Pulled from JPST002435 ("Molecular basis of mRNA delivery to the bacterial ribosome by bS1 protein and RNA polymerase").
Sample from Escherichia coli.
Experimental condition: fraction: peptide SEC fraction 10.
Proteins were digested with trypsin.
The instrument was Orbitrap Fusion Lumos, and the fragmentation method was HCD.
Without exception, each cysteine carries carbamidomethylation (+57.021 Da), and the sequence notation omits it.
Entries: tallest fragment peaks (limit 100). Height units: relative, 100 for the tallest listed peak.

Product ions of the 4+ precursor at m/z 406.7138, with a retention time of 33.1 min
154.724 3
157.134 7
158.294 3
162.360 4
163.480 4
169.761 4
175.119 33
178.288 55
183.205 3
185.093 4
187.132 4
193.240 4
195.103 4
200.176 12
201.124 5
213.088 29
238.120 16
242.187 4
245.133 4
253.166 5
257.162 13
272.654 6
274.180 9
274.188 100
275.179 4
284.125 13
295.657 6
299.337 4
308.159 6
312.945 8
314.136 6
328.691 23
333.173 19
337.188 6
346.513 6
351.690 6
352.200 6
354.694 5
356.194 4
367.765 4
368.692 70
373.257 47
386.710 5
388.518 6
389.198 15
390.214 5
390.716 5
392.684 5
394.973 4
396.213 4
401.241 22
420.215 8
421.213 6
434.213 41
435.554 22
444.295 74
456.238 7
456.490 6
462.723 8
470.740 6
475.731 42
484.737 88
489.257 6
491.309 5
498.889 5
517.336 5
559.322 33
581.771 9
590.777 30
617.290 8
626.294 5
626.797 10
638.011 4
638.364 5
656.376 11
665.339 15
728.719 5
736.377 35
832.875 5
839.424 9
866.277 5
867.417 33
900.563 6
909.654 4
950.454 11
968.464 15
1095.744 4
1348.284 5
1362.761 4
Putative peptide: LRHEEAMTPDAVVR
Chance of being right: 99%
Other contenders: none close
Modified residues: none
Elemental formula: C68H114N22O22S
Calculated monoisotopic mass: 1622.8199 Da
Precursor mass error: +3.8 ppm
Intensity explained: 67%
Bond coverage: 9 of 13
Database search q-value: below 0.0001
Protein: Glucarate dehydratase (gudD, P0AES3)
Observed mass: 1622.826 Da
Stretches of unproven order: L1-E5
Peak labels:
175.119 → y1+
185.093 → int PD-CO
187.132 → y3++
213.088 → int PD
253.166 → b2-NH3+
257.162 → y2-NH3+
274.188 → y2+
284.125 → int PDA
314.136 → int TPD
328.691 → y6++
333.173 → b5++
368.692 → b6++
373.257 → y3+
434.213 → b7++
444.295 → y4+
475.731 → b8-H2O++
484.737 → b8++
559.322 → y5+
581.771 → b10-H2O++
590.777 → b10++
617.290 → b11-H2O++
626.294 → b11++
638.364 → y6-H2O+
656.376 → y6+
665.339 → b5+
736.377 → b6+
839.424 → a7+
867.417 → b7+
950.454 → b8-H2O+
968.464 → b8+